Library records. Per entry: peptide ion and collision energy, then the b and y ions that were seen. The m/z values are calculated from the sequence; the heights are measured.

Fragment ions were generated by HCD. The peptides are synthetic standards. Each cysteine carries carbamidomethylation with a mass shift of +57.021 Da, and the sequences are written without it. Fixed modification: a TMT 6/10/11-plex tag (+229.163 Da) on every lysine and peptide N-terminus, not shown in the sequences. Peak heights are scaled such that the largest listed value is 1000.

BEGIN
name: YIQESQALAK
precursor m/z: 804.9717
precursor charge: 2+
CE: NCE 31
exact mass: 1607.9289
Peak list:
376.276=786 "y1"
393.234=1000 "b1"
447.313=679 "y2"
506.318=821 "b2"
560.397=393 "y3"
631.434=428 "y4"
634.376=464 "b3"
759.493=214 "y5"
763.419=571 "b4"
846.525=643 "y6"
850.451=214 "b5"
975.567=357 "y7"
978.509=286 "b6"
1049.547=357 "b7"
1103.626=536 "y8"
1162.631=357 "b8"
1216.710=464 "y9"
1233.668=322 "b9"
END

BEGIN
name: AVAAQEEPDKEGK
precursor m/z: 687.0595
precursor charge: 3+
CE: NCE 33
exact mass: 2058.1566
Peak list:
301.207=250 "b1"
400.276=90 "b2"
433.297=160 "y2"
460.302=1000 "y4^2"
471.313=100 "b3"
542.350=90 "b4"
562.340=60 "y3"
566.342=780 "y6^2"
630.864=200 "y7^2"
670.409=80 "b5"
759.414=90 "y9^2"
794.933=230 "y10^2"
799.451=260 "b6"
813.941=200 "b11^2"
830.451=310 "y11^2"
879.986=200 "y12^2"
928.494=330 "b7"
1131.677=180 "y6"
1140.573=260 "b9"
END

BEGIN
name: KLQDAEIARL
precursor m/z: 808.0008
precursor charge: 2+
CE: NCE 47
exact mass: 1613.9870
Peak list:
132.102=21 "y1"
288.203=188 "y2"
359.240=750 "y3"
507.821=521 "b5^2"
572.342=917 "b6^2"
587.428=583 "b1"
601.367=42 "y5"
628.884=83 "b7^2"
664.403=42 "b8^2"
672.404=1000 "y6"
700.512=125 "b2"
828.571=104 "b3"
915.489=146 "y8"
943.598=458 "b4"
1014.635=125 "b5"
1028.573=62 "y9"
1143.677=167 "b6"
1256.761=21 "b7"
END

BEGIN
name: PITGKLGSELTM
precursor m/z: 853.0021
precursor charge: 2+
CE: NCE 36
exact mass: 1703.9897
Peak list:
150.058=20 "y1"
251.106=50 "y2"
327.223=20 "b1"
440.307=200 "b2"
534.863=110 "b6^2"
541.355=120 "b3"
563.373=110 "b7^2"
598.376=50 "b4"
606.889=170 "b8^2"
671.411=1000 "b9^2"
727.953=510 "b10^2"
778.477=250 "b11^2"
955.634=20 "b5"
1107.628=30 "y8"
1125.740=20 "b7"
1164.650=80 "y9"
1265.697=90 "y10"
1341.814=20 "b9"
1378.781=10 "y11"
END

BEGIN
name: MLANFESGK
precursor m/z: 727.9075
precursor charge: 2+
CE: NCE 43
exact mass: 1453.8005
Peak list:
361.211=1000 "b1"
376.276=150 "y1"
433.297=180 "y2"
474.295=530 "b2"
520.329=310 "y3"
545.332=280 "b3"
649.372=140 "y4"
659.375=280 "b4"
796.440=100 "y5"
806.443=90 "b5"
910.483=60 "y6"
935.486=70 "b6"
981.520=60 "y7"
1022.518=10 "b7"
1094.604=30 "y8"
END

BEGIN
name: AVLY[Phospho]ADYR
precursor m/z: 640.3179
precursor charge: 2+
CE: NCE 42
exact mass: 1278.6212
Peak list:
175.119=250 "y1"
301.207=280 "b1"
338.182=1000 "y2"
400.276=250 "b2"
453.209=20 "y3"
513.360=180 "b3"
524.246=10 "y4"
756.389=50 "b4"
827.427=20 "b5"
880.360=10 "y6"
942.453=70 "b6"
979.428=10 "y7"
END

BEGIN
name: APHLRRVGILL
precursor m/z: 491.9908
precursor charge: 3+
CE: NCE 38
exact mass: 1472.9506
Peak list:
132.102=909 "y1"
245.186=773 "y2"
268.163=545 "b3^2"
301.207=1000 "b1"
324.705=45 "b4^2"
398.260=409 "b2"
402.756=91 "b5^2"
413.785=91 "y7^2"
470.327=136 "y8^2"
480.806=136 "b6^2"
530.341=227 "b7^2"
535.319=500 "b3"
558.851=227 "b8^2"
587.383=455 "y10^2"
615.393=227 "b9^2"
648.403=45 "b4"
670.461=182 "y6"
1059.674=45 "b7"
END

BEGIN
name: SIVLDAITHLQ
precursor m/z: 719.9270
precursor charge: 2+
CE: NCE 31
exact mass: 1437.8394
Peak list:
147.076=110 "y1"
260.160=40 "y2"
317.202=40 "b1"
397.219=240 "y3"
430.286=60 "b2"
498.267=140 "y4"
529.355=110 "b3"
590.350=1000 "b9^2"
642.439=70 "b4"
646.892=870 "b10^2"
682.388=40 "y6"
757.466=400 "b5"
828.503=460 "b6"
941.587=420 "b7"
1042.635=720 "b8"
END